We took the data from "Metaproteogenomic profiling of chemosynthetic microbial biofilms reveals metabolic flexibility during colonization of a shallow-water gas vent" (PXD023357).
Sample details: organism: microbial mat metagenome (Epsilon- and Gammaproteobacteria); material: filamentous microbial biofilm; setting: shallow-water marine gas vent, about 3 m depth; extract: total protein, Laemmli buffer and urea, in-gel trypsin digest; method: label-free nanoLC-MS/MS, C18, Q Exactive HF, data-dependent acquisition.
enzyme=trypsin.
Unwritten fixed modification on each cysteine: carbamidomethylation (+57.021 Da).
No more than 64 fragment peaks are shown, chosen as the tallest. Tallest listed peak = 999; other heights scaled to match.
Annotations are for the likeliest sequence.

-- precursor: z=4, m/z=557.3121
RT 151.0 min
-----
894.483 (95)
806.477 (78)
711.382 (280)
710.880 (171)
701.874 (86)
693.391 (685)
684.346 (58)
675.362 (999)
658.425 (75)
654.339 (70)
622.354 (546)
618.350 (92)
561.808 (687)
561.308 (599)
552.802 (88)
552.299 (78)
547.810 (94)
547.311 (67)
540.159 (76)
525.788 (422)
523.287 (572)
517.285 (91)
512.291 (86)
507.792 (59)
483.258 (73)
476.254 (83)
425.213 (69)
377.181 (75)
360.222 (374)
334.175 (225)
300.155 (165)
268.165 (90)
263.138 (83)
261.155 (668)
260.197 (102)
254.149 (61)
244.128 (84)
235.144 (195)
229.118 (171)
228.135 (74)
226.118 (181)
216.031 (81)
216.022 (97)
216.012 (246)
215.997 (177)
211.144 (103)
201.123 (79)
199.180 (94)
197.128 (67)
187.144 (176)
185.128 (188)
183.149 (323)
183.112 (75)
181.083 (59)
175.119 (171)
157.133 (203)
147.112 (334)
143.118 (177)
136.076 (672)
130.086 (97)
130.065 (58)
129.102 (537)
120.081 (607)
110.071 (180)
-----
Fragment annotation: 675.362 b13++ | 561.808 b11++ 13C | 693.391 y6 | 136.076 Y immonium | 261.155 y2 | 561.308 b11++ | 523.287 y4 | 622.354 y5 | 129.102 y1-H2O | 525.788 b10++ | 360.222 y3 | 147.112 y1 | 711.382 b14++ 13C | 334.175 int. AVY | 157.133 int. AI-CO | 235.144 int. VY-CO | 185.128 int. AI | 110.071 H immonium | 229.118 int. ID | 710.880 b14++ | 300.155 int. AID | 130.086 y1-NH3 | 894.483 b8 | 552.802 b11-H2O++ 13C | 701.874 b14-H2O++ | 244.128 y2-NH3 | 476.254 b9++ | 263.138 int. VY | 201.123 int. ID-CO | 806.477 y7 | 552.299 b11-H2O++ | 377.181 int. YVN | 228.135 int. GVA
Peptide call: (+26)-HGYKPTAIGVAIDALAVYVNK
Probability correct: 65%